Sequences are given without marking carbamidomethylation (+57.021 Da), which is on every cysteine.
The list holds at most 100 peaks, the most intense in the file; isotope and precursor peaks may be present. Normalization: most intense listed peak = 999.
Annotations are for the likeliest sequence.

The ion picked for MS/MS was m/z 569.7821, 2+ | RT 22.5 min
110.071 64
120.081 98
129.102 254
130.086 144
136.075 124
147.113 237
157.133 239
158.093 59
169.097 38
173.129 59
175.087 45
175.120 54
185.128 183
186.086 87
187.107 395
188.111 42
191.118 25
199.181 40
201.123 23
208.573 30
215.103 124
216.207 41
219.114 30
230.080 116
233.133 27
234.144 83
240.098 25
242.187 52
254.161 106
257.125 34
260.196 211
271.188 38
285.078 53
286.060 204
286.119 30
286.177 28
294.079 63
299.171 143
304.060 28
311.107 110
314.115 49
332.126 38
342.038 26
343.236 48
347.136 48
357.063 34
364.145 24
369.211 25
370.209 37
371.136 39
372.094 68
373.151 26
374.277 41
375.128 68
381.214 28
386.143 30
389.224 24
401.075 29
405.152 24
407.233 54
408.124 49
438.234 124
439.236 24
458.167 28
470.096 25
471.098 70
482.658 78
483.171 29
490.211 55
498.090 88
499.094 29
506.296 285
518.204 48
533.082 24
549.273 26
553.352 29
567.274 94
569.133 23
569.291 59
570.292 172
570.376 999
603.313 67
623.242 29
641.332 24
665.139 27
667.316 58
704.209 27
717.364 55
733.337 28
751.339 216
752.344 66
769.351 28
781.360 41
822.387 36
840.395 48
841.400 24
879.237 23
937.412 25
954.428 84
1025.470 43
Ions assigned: 147.113 -> y1 | 234.144 -> y2 | 381.214 -> y3 | 438.234 -> y4 | 567.274 -> y5 | 769.351 -> y6 | 840.395 -> y7 | 954.428 -> y8 | 1025.470 -> y9 | 185.128 -> b2 | 299.171 -> b3 | 370.209 -> b4 | 129.102 -> y1-H2O | 130.086 -> y1-NH3 | 549.273 -> y5-H2O | 751.339 -> y6-H2O | 822.387 -> y7-H2O | 937.412 -> y8-NH3 | 157.133 -> a2 | 257.125 -> internal-ANA | 120.081 -> imm(F) | 439.236 -> y4+i | 752.344 -> y6-H2O+i | 841.400 -> y7+i
Best match: LANAW[+15.9949]EGFSK (confidence 0.90)
Modified residues: oxidation on W5; Precursor error: +3.7 ppm; Backbone bonds with an ion: 9 of 9; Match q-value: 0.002; Observed mass: 1137.550 Da; Residues whose order the peaks leave open: none

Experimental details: The proteins underwent trypsin digestion. Mass spectrometer Q Exactive, fragmentation HCD.